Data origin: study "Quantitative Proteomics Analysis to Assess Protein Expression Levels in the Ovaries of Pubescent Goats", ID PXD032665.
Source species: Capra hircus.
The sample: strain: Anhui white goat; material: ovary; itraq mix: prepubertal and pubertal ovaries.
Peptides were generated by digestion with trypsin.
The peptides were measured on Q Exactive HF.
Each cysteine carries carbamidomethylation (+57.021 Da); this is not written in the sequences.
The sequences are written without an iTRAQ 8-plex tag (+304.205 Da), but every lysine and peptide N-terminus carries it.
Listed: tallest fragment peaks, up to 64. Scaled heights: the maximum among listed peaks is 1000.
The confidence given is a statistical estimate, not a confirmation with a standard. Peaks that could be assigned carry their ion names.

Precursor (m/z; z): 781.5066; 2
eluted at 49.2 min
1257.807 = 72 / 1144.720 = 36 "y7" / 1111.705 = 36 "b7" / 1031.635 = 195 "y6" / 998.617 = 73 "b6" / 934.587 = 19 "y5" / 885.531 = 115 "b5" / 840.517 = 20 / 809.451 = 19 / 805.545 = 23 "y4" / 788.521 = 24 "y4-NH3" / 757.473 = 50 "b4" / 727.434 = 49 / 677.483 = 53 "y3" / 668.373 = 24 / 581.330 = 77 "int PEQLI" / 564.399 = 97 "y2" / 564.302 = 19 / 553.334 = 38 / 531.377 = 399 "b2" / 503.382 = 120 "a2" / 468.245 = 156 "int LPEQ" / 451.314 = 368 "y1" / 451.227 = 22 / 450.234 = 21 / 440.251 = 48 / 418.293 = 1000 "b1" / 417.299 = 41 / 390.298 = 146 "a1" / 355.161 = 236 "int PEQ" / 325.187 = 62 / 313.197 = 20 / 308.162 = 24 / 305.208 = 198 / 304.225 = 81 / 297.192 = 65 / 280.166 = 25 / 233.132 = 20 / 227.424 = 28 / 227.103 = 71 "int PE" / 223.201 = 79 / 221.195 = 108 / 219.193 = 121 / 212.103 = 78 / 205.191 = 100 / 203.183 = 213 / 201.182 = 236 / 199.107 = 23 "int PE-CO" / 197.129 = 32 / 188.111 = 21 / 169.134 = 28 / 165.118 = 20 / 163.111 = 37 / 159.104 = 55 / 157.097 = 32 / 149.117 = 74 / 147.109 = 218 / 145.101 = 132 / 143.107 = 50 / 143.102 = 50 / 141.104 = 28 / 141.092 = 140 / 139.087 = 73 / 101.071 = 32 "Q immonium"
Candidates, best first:
1) LLPEQLIK [fairly confident]
Chemical formula: C59[13C]14H128N16[15N]2O18
Bond coverage: 7 of 7
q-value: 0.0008
Order not shown by the fragments: none